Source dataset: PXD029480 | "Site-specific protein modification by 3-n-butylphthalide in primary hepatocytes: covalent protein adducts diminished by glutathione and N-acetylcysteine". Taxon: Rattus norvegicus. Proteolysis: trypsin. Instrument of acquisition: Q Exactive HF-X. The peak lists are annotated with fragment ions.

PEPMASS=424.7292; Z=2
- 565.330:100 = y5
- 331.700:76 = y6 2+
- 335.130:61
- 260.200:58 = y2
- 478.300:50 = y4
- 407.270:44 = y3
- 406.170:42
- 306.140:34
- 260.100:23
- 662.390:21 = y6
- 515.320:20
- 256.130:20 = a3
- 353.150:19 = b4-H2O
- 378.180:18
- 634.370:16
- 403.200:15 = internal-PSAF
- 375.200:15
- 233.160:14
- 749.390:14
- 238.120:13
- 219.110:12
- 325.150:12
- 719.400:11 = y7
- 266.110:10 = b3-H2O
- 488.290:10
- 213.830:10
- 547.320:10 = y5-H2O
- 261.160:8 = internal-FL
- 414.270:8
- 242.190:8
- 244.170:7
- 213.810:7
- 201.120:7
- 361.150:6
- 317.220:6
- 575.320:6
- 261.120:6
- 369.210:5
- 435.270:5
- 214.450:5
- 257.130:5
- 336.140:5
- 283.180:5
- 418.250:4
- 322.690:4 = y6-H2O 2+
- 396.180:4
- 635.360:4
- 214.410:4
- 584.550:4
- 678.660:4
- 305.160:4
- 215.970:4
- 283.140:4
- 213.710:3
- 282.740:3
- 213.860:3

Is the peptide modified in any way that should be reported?
No, none.

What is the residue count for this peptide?
Length: 8 residues.

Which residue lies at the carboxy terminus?
Lysine (K).

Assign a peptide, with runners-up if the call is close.
  EGPSAFLK, 0.99